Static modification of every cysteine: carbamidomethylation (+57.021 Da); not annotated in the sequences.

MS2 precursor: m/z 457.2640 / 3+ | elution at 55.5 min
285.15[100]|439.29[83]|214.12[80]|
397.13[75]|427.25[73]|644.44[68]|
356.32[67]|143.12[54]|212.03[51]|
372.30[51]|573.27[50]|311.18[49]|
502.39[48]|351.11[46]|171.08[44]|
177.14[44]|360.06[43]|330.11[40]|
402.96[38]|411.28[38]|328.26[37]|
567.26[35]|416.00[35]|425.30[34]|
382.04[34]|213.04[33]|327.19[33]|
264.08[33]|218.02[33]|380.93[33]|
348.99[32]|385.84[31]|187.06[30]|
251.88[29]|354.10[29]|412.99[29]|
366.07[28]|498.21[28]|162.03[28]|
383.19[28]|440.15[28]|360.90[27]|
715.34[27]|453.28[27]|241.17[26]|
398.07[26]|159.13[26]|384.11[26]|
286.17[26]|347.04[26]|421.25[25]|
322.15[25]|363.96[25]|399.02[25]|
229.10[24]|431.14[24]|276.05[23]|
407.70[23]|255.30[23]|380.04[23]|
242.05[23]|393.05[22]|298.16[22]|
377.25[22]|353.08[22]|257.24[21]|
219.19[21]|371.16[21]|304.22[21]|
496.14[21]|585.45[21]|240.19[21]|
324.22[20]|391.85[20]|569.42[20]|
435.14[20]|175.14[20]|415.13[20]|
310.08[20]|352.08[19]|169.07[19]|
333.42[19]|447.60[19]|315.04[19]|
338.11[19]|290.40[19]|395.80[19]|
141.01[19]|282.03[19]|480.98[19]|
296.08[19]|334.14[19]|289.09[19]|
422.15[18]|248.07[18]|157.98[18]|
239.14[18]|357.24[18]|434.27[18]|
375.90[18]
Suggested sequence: GRAAAAAAAAAVSRR
Probability: 0.60
Measured neutral mass: 1368.770 Da
Peaks accounted for: 175.14 (y1) | 214.12 (b2) | 143.12 (b3 2+) | 498.21 (b6) | 569.42 (b7) | 391.85 (b10 2+) | 285.15 (b3 or b7 2+) | 356.32 (b9 2+ or b4) | 427.25 (b5 or b11 2+)

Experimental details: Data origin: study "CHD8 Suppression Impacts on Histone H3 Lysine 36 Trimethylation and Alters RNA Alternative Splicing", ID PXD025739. Derived from Homo sapiens. Recorded for this sample: strain: iPSC-derived neural progenitor line GM8330-8; material: nuclear fraction; treatment: CHD8 immunoprecipitation (antibody NB100-60418, C-terminal); extract: co-immunoprecipitate, in-gel trypsin digest. Protein digestion was performed with trypsin. Tandem mass spectra were obtained on Orbitrap Fusion by means of HCD fragmentation. Fragment tolerance: 0.5 m/z.